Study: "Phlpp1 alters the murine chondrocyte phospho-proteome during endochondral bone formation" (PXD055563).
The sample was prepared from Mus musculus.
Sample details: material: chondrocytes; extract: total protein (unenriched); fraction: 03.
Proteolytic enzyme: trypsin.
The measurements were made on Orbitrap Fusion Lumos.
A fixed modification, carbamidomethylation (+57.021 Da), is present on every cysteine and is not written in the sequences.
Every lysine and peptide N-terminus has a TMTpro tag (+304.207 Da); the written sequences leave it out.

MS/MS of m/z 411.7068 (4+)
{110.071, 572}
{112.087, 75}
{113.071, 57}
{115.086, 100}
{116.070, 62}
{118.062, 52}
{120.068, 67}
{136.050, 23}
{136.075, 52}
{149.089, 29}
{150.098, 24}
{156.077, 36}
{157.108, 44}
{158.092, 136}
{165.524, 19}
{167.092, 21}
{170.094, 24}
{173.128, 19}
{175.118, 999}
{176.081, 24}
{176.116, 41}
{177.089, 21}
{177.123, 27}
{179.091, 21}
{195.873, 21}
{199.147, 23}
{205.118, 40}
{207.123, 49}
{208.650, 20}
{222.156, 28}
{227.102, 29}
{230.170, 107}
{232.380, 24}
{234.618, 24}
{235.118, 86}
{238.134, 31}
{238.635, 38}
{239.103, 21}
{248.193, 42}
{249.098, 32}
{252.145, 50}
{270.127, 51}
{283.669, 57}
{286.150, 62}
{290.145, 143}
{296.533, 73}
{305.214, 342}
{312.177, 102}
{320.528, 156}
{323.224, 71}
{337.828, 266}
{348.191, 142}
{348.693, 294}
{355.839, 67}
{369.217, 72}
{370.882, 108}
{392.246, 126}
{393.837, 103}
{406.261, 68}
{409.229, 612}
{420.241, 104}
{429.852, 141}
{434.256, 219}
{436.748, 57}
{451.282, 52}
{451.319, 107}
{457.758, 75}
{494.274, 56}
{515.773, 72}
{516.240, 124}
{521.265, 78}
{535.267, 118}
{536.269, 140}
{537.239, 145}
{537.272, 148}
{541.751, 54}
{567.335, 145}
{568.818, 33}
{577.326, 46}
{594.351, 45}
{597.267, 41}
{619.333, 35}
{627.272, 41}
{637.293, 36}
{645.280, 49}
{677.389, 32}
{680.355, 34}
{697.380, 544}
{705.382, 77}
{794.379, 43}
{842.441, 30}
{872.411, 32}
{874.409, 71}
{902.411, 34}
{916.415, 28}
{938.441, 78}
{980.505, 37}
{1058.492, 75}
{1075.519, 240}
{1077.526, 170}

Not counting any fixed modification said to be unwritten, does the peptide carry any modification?
Negative.

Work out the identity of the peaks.
- y1 +R, 175.12
- y2 +D, 290.15
- y4 +PE, 516.24
- y5 +E, 645.28
- y7 +HR, 938.44
- y9++ +GS, 541.75
- b1 +E, 434.26
- b3 +QG, 619.33
- y1-H2O, 157.11
- y1-NH3, 158.09
- y5-H2O, 627.27
- y10-NH3++, 597.27
- a1, 406.26
- immonium H, 110.07
- immonium R-NH3, 112.09
- cleaved tag, 305.21

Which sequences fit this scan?
EQGSHREPEDR (99%)

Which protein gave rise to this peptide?
Pre-mRNA-splicing factor CWC22 homolog (Cwc22, Q8C5N3), residues 806 to 816; the same sequence is also encoded elsewhere (other genes: 3).

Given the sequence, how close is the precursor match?
Error -0.2 ppm vs. calculated m/z 411.7069.